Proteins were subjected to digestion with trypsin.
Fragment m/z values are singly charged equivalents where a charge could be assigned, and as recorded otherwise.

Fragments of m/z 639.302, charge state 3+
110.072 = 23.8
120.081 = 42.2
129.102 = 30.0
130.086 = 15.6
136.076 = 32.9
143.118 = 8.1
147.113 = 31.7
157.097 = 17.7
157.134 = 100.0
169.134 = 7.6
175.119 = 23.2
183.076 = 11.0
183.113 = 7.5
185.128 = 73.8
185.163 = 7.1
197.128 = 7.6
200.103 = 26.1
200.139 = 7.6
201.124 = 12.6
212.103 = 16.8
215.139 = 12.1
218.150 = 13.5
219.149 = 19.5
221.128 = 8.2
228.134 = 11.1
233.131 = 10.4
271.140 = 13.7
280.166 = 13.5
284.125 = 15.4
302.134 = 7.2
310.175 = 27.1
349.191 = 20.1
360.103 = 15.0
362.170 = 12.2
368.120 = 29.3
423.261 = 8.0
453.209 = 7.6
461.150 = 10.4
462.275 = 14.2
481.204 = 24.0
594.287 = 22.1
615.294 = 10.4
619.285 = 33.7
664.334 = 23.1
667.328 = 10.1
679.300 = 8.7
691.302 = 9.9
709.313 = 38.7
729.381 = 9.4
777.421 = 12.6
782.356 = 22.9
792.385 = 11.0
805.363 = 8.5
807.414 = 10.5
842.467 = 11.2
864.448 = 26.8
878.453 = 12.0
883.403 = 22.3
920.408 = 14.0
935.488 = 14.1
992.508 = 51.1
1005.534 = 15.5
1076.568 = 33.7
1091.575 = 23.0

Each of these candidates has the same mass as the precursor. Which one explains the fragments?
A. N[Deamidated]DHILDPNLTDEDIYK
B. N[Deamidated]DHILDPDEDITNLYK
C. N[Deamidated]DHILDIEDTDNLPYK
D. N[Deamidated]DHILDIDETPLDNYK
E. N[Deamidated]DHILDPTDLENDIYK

Answer: A, N[Deamidated]DHILDPNLTDEDIYK.

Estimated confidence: high, 98%
What each peak is: 110.072: H immonium; 129.102: y1-H2O; 130.086: y1-NH3; 136.076: Y immonium; 147.113: y1; 310.175: y2; 360.103: internal-DED; 368.120: b3; 423.261: y3; 453.209: a4; 461.150: internal-TDED; 481.204: b4; 594.287: b5; 667.328: y5; 691.302: b6-H2O; 709.313: b6; 782.356: y6; 883.403: y7; 920.408: b8